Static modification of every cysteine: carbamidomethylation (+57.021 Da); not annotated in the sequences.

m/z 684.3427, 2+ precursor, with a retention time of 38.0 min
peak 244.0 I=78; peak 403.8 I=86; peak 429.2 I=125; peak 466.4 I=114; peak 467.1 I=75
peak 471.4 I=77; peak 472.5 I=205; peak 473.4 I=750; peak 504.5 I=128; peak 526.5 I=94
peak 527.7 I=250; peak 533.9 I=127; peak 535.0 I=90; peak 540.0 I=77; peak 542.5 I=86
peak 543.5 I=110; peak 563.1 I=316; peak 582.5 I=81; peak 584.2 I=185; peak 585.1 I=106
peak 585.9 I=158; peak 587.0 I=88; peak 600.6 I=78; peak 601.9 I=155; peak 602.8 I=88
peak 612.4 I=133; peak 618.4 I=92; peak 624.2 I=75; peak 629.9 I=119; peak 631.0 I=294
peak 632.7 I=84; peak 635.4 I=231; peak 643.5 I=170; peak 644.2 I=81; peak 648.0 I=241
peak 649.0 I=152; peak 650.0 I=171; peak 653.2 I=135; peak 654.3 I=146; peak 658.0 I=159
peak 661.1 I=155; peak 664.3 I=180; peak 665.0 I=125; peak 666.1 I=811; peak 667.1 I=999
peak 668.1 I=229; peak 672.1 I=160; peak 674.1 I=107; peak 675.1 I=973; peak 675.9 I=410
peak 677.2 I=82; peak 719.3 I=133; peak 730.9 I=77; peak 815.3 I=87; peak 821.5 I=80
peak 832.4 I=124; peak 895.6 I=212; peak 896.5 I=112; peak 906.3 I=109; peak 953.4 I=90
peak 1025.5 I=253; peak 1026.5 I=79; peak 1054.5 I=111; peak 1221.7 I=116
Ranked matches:
#1 NEVEELQELHK (very high, 98%)
PTMs: none
Calculated mass: 1366.6729 Da
Mass error: -1.5 ppm
Bonds covered: 5 of 10
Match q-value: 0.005
Observed mass: 1366.671 Da
Stretches of unproven order: N1-E2, E4-L6, E8-H10
Fragment matches:
mz,ion
526.5,y4
654.3,y5
1025.5,y8
563.1,y9++
244.0,b2
1221.7,b10
584.2,b5-NH3
953.4,b8-H2O
675.1,parent-H2O++
1026.5,y8 M+1

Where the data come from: Cleaved with trypsin. Precursors were fragmented using CID. Expect fragment mass errors of up to 0.5 m/z.